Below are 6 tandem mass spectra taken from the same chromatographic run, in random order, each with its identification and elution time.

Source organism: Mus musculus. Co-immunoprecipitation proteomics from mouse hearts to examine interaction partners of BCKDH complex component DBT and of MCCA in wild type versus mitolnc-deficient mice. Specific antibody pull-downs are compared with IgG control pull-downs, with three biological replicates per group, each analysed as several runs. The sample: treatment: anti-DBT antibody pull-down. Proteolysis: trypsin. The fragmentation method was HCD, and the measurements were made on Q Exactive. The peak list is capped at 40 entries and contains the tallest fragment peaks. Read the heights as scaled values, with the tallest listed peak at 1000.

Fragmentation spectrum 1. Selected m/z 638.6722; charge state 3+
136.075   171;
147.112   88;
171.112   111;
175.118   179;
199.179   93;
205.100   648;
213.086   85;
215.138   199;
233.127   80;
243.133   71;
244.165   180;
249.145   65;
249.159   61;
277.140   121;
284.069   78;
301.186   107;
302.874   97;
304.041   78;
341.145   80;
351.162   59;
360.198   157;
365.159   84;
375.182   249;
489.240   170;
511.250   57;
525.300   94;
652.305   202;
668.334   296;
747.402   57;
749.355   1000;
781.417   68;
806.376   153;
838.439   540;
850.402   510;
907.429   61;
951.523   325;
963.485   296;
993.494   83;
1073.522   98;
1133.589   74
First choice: AGAKPDQIGIITPYEGQR
Probability: 0.99
Explained peaks:
136.075   171 Y immonium;
147.112   88 unknown;
171.112   111 int IG;
175.118   179 y1;
199.179   93 unknown;
205.100   648 unknown;
213.086   85 int PD;
215.138   199 int IT;
233.127   80 unknown;
243.133   71 unknown;
244.165   180 unknown;
249.145   65 unknown;
249.159   61 unknown;
277.140   121 unknown;
284.069   78 unknown;
301.186   107 unknown;
302.874   97 unknown;
304.041   78 unknown;
341.145   80 int PDQ;
351.162   59 unknown;
360.198   157 y3;
365.159   84 unknown;
375.182   249 y6++;
489.240   170 y4;
511.250   57 int PDQIG;
525.300   94 unknown;
652.305   202 y5;
668.334   296 b7;
747.402   57 unknown;
749.355   1000 y6;
781.417   68 b8;
806.376   153 unknown;
838.439   540 b9;
850.402   510 y7;
907.429   61 unknown;
951.523   325 b10;
963.485   296 y8;
993.494   83 unknown;
1073.522   98 unknown;
1133.589   74 y10
RT: 19.9 min

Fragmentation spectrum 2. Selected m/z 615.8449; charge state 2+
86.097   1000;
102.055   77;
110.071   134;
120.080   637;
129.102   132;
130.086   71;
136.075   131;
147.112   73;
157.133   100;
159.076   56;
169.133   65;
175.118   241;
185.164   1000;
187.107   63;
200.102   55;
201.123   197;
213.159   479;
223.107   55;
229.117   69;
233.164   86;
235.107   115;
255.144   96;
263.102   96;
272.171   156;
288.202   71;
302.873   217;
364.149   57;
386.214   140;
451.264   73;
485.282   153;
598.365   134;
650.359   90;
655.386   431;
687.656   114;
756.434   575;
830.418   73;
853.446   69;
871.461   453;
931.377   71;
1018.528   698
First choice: VLFDTGLVNPR
Probability: 0.99
Explained peaks:
86.097   1000 L/I immonium;
102.055   77 unknown;
110.071   134 unknown;
120.080   637 F immonium;
129.102   132 unknown;
130.086   71 unknown;
136.075   131 unknown;
147.112   73 unknown;
157.133   100 unknown;
159.076   56 int TG;
169.133   65 unknown;
175.118   241 y1;
185.164   1000 a2;
187.107   63 unknown;
200.102   55 unknown;
201.123   197 unknown;
213.159   479 b2;
223.107   55 unknown;
229.117   69 unknown;
233.164   86 unknown;
235.107   115 int FD-CO;
255.144   96 y2-NH3;
263.102   96 int FD;
272.171   156 y2;
288.202   71 unknown;
302.873   217 unknown;
364.149   57 int FDT;
386.214   140 y3;
451.264   73 unknown;
485.282   153 y4;
598.365   134 y5;
650.359   90 unknown;
655.386   431 y6;
687.656   114 unknown;
756.434   575 y7;
830.418   73 unknown;
853.446   69 y8-H2O;
871.461   453 y8;
931.377   71 unknown;
1018.528   698 y9
RT: 25.2 min

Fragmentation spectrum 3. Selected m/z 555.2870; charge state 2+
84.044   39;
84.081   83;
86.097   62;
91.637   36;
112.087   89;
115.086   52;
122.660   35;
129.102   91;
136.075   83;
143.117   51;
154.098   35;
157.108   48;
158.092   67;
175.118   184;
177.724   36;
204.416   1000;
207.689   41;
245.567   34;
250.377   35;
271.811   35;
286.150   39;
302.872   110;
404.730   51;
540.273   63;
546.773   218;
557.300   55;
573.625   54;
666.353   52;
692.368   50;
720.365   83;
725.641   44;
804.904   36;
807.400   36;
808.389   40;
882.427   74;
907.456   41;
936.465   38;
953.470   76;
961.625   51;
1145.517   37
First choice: RASEIYSQR
Probability: 0.99
Explained peaks:
84.044   39 E-H2O immonium;
84.081   83 unknown;
86.097   62 L/I immonium;
91.637   36 unknown;
112.087   89 R-NH3 immonium;
115.086   52 unknown;
122.660   35 unknown;
129.102   91 unknown;
136.075   83 Y immonium;
143.117   51 unknown;
154.098   35 unknown;
157.108   48 y1-H2O;
158.092   67 y1-NH3;
175.118   184 y1;
177.724   36 unknown;
204.416   1000 unknown;
207.689   41 unknown;
245.567   34 unknown;
250.377   35 unknown;
271.811   35 unknown;
286.150   39 y2-NH3;
302.872   110 unknown;
404.730   51 unknown;
540.273   63 b5-NH3;
546.773   218 prec-NH3++;
557.300   55 b5;
573.625   54 unknown;
666.353   52 y5;
692.368   50 a6;
720.365   83 b6;
725.641   44 unknown;
804.904   36 unknown;
807.400   36 b7;
808.389   40 unknown;
882.427   74 y7;
907.456   41 unknown;
936.465   38 unknown;
953.470   76 y8;
961.625   51 unknown;
1145.517   37 unknown
RT: 7.3 min

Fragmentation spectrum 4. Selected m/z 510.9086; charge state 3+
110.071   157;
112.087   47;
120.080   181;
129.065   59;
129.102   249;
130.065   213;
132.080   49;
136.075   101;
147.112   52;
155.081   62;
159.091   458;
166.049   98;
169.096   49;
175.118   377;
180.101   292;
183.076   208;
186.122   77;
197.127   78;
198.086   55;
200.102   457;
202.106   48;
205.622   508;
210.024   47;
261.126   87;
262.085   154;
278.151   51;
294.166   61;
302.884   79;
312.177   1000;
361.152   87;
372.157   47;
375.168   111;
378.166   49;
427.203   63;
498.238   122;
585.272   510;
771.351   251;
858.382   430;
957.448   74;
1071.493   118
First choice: AQIM[Oxidation]NVSWSADHR
Probability: 0.99
Explained peaks:
110.071   157 H immonium;
112.087   47 R-NH3 immonium;
120.080   181 unknown;
129.065   59 unknown;
129.102   249 unknown;
130.065   213 unknown;
132.080   49 unknown;
136.075   101 unknown;
147.112   52 unknown;
155.081   62 unknown;
159.091   458 W immonium;
166.049   98 unknown;
169.096   49 unknown;
175.118   377 y1;
180.101   292 unknown;
183.076   208 b2-NH3;
186.122   77 unknown;
197.127   78 unknown;
198.086   55 unknown;
200.102   457 b2;
202.106   48 unknown;
205.622   508 unknown;
210.024   47 unknown;
261.126   87 int IM[Oxidation];
262.085   154 int M[Oxidation]N;
278.151   51 unknown;
294.166   61 y2-H2O;
302.884   79 unknown;
312.177   1000 y2;
361.152   87 int M[Oxidation]NV;
372.157   47 unknown;
375.168   111 int IM[Oxidation]N;
378.166   49 unknown;
427.203   63 y3;
498.238   122 y4;
585.272   510 y5;
771.351   251 y6;
858.382   430 y7;
957.448   74 y8;
1071.493   118 y9
RT: 13.9 min

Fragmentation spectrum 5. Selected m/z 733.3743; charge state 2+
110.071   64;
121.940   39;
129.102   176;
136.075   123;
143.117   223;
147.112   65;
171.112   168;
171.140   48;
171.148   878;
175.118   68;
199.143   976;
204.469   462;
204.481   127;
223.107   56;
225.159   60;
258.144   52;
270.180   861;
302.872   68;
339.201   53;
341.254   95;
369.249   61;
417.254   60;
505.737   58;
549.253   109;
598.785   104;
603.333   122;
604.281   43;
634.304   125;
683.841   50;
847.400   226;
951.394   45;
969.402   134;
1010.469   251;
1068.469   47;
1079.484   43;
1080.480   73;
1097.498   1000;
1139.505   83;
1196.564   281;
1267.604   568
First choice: VVAVSYDEWNRK
Probability: 0.99
Explained peaks:
110.071   64 unknown;
121.940   39 unknown;
129.102   176 y1-H2O;
136.075   123 Y immonium;
143.117   223 int VA-CO;
147.112   65 y1;
171.112   168 int VA;
171.140   48 unknown;
171.148   878 a2;
175.118   68 unknown;
199.143   976 b2;
204.469   462 unknown;
204.481   127 unknown;
223.107   56 unknown;
225.159   60 unknown;
258.144   52 int AVS;
270.180   861 b3;
302.872   68 unknown;
339.201   53 unknown;
341.254   95 a4;
369.249   61 b4;
417.254   60 y3;
505.737   58 y7++;
549.253   109 y8++;
598.785   104 y9++;
603.333   122 y4;
604.281   43 unknown;
634.304   125 y10++;
683.841   50 y11++;
847.400   226 y6;
951.394   45 unknown;
969.402   134 unknown;
1010.469   251 y7;
1068.469   47 unknown;
1079.484   43 y8-H2O;
1080.480   73 y8-NH3;
1097.498   1000 y8;
1139.505   83 unknown;
1196.564   281 y9;
1267.604   568 y10
RT: 17.8 min

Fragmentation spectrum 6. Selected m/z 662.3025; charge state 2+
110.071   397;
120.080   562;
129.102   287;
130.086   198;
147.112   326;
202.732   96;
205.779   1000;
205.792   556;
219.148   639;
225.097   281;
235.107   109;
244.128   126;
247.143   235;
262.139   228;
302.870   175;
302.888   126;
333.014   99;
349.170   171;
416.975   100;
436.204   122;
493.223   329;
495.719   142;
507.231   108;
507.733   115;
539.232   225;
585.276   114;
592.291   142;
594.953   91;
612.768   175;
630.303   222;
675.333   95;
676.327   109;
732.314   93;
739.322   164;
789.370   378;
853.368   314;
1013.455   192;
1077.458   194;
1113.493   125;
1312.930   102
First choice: VFSHNM[Oxidation]VGSSDK
Probability: 0.99
Explained peaks:
110.071   397 H immonium;
120.080   562 F immonium;
129.102   287 y1-H2O;
130.086   198 y1-NH3;
147.112   326 y1;
202.732   96 unknown;
205.779   1000 unknown;
205.792   556 unknown;
219.148   639 a2;
225.097   281 int SH;
235.107   109 int FS;
244.128   126 y2-H2O;
247.143   235 b2;
262.139   228 y2;
302.870   175 unknown;
302.888   126 unknown;
333.014   99 unknown;
349.170   171 y3;
416.975   100 unknown;
436.204   122 y4;
493.223   329 y5;
495.719   142 y9++;
507.231   108 y10-CH4SO++;
507.733   115 y10-CH4SO++ isotope;
539.232   225 y10++;
585.276   114 b5;
592.291   142 y6;
594.953   91 unknown;
612.768   175 y11++;
630.303   222 prec-CH4SO++;
675.333   95 y7-CH4SO;
676.327   109 unknown;
732.314   93 b6;
739.322   164 y7;
789.370   378 y8-CH4SO;
853.368   314 y8;
1013.455   192 y10-CH4SO;
1077.458   194 y10;
1113.493   125 b11-CH4SO;
1312.930   102 unknown
RT: 6.8 min